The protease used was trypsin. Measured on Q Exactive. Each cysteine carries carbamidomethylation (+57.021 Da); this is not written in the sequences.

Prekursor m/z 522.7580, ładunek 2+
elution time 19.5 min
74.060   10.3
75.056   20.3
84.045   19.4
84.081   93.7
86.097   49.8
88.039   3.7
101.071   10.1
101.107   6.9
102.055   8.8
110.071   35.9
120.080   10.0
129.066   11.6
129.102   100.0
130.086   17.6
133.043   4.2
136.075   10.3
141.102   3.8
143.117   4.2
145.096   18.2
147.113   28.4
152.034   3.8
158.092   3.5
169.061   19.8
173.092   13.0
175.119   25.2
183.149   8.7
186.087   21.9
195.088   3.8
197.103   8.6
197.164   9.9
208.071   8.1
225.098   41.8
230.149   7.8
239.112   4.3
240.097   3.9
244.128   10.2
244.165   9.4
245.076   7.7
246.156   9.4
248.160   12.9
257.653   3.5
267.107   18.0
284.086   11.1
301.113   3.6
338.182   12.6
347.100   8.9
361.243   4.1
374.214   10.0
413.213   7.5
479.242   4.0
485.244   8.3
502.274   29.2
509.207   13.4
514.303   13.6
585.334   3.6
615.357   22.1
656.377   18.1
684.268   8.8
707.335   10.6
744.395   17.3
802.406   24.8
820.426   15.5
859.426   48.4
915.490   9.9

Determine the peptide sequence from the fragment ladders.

Neutral precursor mass: 1043.501 Da, from m/z 522.7580 at charge 2+.

y series, reading in from the C-terminus, initial value water plus a proton (19.018):
y1 175.119: +156.101 = R
y2 246.156: +71.037 = A
y3 374.214: +128.058 = Q
y4 502.274: +128.060 = Q
y5 615.357: +113.083 = L/I
y6 744.395: +129.038 = E
y7 859.426: +115.031 = D
Delta mass, final y ion to intact peptide (MH+): 185.08 = a gap, perhaps A + N, or G + Q

b ladder, read from the N-terminal end, beginning with a proton (1.007):
b2 186.087: +185.080 = a gap, perhaps A + N, or G + Q
b3 301.113: +115.026 = D

Combined: {185.080}DELQQAR. These steps give only the mass of each gap. Leu and Ile weigh the same, so both are written L.

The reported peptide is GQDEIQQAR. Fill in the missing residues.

Gap 185.080 -> GQ (185.080)
Calculated mass 1043.500 Da; observed 1043.501 Da.

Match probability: 99%
Fragment matches: 84.045 -> immonium E-18, 86.097 -> immonium L/I, 88.039 -> immonium D, 101.071 -> immonium Q, 102.055 -> immonium E, 158.092 -> a2, 169.061 -> b2-17, 175.119 -> y1, 186.087 -> b2, 246.156 -> y2, 284.086 -> b3-17, 301.113 -> b3, 374.214 -> y3, 485.244 -> y4-17, 502.274 -> y4, 615.357 -> y5, 744.395 -> y6, 859.426 -> y7